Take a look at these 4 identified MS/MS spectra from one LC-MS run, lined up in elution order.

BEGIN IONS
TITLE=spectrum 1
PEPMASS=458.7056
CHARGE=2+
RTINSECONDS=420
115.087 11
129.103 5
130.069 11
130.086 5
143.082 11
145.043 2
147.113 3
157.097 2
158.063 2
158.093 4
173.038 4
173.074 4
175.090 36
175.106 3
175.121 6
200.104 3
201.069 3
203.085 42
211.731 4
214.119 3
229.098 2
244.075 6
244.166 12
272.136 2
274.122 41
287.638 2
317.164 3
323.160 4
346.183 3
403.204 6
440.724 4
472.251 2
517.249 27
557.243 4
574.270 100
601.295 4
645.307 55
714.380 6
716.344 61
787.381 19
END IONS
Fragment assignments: 175.121 y1 +R, 346.183 y4 +GGG, 403.204 y5 +G, 517.249 y7 +GG, 574.270 y8 +G, 287.638 y8 2+, 158.093 y1-NH3, 272.136 y3-NH3, 557.243 y8-NH3
Match: GGGGGGGGGGGGGR
ID confidence: very likely
Intensity explained: 29%
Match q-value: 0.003
Neutral mass: 915.397 Da

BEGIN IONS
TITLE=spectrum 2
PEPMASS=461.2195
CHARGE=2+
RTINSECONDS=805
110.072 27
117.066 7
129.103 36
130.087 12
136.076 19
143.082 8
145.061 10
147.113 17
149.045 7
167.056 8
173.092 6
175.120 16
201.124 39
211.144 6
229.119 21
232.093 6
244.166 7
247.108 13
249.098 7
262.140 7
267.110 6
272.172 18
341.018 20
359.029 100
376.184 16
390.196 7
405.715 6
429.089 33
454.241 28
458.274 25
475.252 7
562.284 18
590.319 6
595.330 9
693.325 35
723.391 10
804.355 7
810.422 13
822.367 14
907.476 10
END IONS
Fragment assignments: 147.113 y1 +K, 262.140 y2 +D, 376.184 y3 +N, 475.252 y4 +V, 562.284 y5 +S, 693.325 y6 +M, 822.367 y7 +E, 229.119 b2 +VE, 129.103 y1-H2O, 130.087 y1-NH3, 804.355 y7-H2O, 201.124 a2
Match: VEMSVNDK
ID confidence: near certain
Intensity explained: 34%
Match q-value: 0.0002
Species: Homo sapiens
Neutral mass: 920.424 Da
Another precursor seems to contribute: SGSMDPSGAHPSVR, charge 3, m/z 462.21; its peaks: 145.061 b2, 175.120 y1, 232.093 b3, 458.274 y4, 595.330 y5, 723.391 y7, 810.422 y8, 907.476 y9

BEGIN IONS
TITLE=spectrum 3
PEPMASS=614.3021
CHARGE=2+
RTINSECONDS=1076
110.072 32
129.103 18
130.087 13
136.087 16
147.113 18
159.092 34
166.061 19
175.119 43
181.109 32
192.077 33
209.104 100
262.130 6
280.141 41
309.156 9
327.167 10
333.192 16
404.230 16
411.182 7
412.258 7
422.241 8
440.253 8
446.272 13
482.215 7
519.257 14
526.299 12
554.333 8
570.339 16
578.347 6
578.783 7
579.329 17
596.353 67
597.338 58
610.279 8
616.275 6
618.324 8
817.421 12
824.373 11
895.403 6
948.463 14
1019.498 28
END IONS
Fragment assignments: 147.113 y1 +K, 333.192 y2 +W, 404.230 y3 +A, 519.257 y4 +D, 618.324 y5 +V, 817.421 y7 +AQ, 948.463 y8 +M, 1019.498 y9 +A, 578.783 y10 2+ +H, 209.104 b2 +AH, 280.141 b3 +A, 411.182 b4 +M, 482.215 b5 +A, 610.279 b6 +Q, 824.373 b8 +VD, 895.403 b9 +A, 129.103 y1-H2O, 130.087 y1-NH3, 262.130 b3-H2O, 181.109 a2, 110.072 imm. H, 159.092 imm. W
Match: AHAMAQVDAWK
ID confidence: near certain
Intensity explained: 56%
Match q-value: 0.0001
Neutral mass: 1226.590 Da

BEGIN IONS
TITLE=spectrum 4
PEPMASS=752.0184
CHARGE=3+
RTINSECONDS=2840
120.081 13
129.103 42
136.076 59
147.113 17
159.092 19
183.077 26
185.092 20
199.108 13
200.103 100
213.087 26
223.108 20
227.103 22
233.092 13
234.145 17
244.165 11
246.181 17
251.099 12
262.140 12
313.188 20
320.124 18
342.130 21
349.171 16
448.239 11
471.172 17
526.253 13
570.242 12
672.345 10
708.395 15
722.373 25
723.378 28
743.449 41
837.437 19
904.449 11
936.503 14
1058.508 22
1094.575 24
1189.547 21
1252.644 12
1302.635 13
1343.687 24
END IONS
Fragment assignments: 147.113 y1 +K, 246.181 y2 +V, 904.449 y7, 1343.687 y11, 672.345 y11 2+, 213.087 b2 +DP, 342.130 b3 +E, 129.103 y1-H2O, 185.092 a2, 159.092 imm. W
Match: DPEPEDEVPDVKLDWEDVK
ID confidence: very likely
Intensity explained: 24%
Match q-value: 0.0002
Species: Homo sapiens
Neutral mass: 2253.033 Da

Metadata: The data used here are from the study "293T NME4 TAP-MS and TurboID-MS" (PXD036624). This one is from Homo sapiens. Sample conditions: strain: HEK293T; material: cells; treatment: bait: NME4. Proteins were cut into peptides with trypsin. The spectra come from Q Exactive HF, and fragmentation was by HCD.